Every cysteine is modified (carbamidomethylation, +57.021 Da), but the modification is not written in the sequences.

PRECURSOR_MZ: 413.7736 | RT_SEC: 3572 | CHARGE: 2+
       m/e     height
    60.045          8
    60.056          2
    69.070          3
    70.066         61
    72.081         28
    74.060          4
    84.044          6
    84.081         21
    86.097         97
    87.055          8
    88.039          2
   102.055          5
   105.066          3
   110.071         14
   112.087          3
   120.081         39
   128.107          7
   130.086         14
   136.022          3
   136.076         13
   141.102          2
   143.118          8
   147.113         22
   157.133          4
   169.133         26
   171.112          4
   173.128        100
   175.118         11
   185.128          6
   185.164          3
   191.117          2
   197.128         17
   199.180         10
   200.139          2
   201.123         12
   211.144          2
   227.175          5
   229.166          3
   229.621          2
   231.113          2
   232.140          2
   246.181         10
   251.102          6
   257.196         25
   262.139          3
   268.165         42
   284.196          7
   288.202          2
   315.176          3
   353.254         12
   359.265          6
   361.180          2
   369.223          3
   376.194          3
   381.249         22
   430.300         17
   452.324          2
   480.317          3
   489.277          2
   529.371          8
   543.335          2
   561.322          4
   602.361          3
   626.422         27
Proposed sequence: SIPVALVK
Posterior probability: 99%
Mods: none
Molecular formula: C39H71N9O10
Precursor error: +0.3 ppm
Matched intensity: 72%
Bonds covered: 6 of 7
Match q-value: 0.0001
Residues the ladder does not order: S1-I2
Peaks accounted for: 60.05 a1 | 70.07 immonium P | 72.08 immonium V | 84.08 immonium K-NH3 | 86.10 immonium L/I | 130.09 y1-NH3 | 143.12 internal VA-CO | 147.11 y1 | 157.13 internal AL-CO | 169.13 internal PV-CO | 171.11 internal VA | 173.13 a2 | 185.13 internal AL | 197.13 internal PV | 201.12 b2 | 211.14 internal IP | 246.18 y2 | 268.17 internal PVA | 284.20 internal VAL | 359.27 y3 | 381.25 internal IPVA | 430.30 y4 | 480.32 internal PVALV | 529.37 y5 | 626.42 y6

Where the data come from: The sample derives from Schistosoma mansoni. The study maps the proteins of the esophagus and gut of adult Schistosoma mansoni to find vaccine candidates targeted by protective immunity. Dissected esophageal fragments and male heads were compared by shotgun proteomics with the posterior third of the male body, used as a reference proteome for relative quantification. Sample details: material: male head; time: adult, 45 days after mouse infection; sex: male. Peptides were generated by digestion with trypsin.